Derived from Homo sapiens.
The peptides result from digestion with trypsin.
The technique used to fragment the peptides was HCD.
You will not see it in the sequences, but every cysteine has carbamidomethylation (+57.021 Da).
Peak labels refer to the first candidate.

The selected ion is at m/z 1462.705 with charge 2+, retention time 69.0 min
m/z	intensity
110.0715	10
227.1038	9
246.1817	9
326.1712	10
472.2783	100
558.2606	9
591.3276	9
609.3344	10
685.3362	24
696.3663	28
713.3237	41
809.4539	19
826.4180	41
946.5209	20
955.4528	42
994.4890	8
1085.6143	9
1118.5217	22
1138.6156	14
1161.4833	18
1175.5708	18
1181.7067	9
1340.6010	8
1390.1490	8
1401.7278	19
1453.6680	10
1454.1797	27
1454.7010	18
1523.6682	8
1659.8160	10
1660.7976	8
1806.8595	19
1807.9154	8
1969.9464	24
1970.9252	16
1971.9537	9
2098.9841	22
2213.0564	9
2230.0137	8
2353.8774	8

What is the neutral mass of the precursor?
(m/z − 1.00728) × 2 = 2923.395 Da.

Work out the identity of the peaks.
| m/z | ion |
|---|---|
| 246.18 | y2 +VK |
| 472.28 | y4 +PE |
| 609.33 | y5 +H |
| 696.37 | y6 +S |
| 809.45 | y7 +L |
| 1085.61 | y9 +YL |
| 1401.73 | y12 +AMN |
| 1659.82 | y14 +EE |
| 1806.86 | y15 +F |
| 1969.95 | y16 +Y |
| 2098.98 | y17 +E |
| 713.32 | b6 |
| 826.42 | b7 +L |
| 955.45 | b8 +E |
| 1118.52 | b9 +Y |
| 1523.67 | b12 +FEE |
| 591.33 | y5-H2O |
| 558.26 | b5-H2O |
| 685.34 | a6 |
| 1453.67 | parent-H2O++ |
| 1454.18 | parent-NH3++ |
| 227.10 | internal PE |
| 326.17 | internal PEV |
| 110.07 | Imm-H |

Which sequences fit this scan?
TMETLHLEYFEEAMNYLLSHPEVK (confidence 99%)